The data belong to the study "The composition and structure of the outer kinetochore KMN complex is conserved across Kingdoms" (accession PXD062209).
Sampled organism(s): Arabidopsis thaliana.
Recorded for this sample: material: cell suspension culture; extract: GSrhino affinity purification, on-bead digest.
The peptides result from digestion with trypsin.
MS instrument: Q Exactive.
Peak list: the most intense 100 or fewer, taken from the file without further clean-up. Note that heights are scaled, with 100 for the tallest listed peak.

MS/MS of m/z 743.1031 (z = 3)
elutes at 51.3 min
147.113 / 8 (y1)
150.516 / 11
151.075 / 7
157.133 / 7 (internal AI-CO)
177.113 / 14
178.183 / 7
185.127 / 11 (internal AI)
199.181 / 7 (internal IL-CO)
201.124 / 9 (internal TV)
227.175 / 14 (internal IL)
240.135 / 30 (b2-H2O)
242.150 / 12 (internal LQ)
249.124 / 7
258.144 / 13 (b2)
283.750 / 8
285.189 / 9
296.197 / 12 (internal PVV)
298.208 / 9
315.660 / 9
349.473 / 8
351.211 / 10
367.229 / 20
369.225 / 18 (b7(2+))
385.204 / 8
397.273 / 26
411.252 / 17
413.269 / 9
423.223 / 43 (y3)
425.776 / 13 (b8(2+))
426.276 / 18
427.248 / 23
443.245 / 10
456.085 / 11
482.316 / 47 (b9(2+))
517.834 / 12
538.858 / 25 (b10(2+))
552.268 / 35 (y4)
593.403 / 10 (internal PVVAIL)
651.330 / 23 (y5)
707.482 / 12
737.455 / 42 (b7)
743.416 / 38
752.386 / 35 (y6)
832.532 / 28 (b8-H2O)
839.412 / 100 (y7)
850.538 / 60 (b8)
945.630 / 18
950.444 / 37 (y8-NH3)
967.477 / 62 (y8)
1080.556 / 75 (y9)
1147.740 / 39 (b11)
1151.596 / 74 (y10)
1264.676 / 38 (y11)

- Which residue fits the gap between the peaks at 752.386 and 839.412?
  Difference 87.026, in line with serine (S) (residue mass 87.032).

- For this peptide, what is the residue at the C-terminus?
  Lysine (K).

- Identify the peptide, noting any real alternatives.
  EKPVVAILLLALQSTVEFEK [0.99]

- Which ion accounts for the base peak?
  It is y7 at m/z 839.412: the last 7 residues (STVEFEK), charge 1+.

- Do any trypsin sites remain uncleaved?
  There are none.

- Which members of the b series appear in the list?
  b2, b7, b8, b9, b10 and b11.

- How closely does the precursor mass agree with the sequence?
  We calculate m/z 743.1031, so the error is 0.0 ppm.